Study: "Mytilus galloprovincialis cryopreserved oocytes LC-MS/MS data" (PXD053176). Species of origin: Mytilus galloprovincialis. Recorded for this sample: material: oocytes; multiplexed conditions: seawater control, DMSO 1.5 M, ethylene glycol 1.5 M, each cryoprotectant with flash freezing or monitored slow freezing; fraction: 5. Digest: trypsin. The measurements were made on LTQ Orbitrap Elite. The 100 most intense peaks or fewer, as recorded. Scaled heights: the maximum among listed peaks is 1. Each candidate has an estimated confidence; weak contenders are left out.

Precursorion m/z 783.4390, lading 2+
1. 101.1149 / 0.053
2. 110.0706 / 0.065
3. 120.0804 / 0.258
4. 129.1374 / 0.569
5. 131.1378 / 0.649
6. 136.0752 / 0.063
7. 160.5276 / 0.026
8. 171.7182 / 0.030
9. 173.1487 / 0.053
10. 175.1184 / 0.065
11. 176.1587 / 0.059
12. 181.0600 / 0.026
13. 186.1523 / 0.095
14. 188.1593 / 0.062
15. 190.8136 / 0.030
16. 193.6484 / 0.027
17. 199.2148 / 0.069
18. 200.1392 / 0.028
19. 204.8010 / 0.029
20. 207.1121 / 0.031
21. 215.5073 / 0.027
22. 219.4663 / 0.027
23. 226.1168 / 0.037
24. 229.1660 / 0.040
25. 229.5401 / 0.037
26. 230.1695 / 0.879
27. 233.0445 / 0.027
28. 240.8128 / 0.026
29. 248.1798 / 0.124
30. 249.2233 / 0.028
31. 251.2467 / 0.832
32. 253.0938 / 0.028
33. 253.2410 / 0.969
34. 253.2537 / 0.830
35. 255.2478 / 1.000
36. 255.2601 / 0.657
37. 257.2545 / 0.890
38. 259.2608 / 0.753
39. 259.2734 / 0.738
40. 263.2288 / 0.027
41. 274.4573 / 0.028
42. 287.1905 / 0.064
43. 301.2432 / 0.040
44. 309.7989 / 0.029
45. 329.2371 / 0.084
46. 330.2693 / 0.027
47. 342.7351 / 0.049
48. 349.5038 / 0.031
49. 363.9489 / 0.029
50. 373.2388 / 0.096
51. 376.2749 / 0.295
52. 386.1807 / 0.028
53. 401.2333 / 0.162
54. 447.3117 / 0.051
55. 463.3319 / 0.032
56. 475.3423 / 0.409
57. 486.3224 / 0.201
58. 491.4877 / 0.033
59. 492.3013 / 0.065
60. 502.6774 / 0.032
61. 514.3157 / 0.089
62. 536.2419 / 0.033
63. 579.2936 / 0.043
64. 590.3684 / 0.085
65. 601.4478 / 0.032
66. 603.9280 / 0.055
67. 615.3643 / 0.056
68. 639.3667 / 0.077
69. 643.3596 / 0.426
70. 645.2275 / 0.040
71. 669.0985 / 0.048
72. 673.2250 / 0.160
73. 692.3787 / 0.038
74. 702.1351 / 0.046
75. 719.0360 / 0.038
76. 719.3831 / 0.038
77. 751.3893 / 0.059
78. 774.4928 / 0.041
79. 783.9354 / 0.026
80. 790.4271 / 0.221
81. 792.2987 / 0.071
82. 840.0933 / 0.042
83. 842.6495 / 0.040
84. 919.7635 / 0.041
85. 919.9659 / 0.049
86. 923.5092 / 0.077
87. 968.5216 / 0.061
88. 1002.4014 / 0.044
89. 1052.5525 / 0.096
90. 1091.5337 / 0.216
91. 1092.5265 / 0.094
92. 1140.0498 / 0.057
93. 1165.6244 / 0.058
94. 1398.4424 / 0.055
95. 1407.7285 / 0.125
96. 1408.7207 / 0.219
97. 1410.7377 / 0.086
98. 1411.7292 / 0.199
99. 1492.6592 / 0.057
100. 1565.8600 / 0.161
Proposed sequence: (tmt)-GNLEFWDVK(tmt) (prob. 0.99)
Monoisotopic mass: 1564.8655 Da; Mass error: -1.3 ppm; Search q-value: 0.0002; Observed mass: 1564.863 Da
Annotation: imm(F) 120.0804, reporter 129.1374, reporter 131.1378, cleaved tag 230.1695, b1 287.1905, a2 373.2388, y1 376.2749, b2 401.2333, y2 475.3423, a3 486.3224, b3 514.3157, y3 590.3684, a4 615.3643, b4 643.3596, b5 790.4271, y5 923.5092, y6 1052.5525, b7 1091.5337, p 1565.8600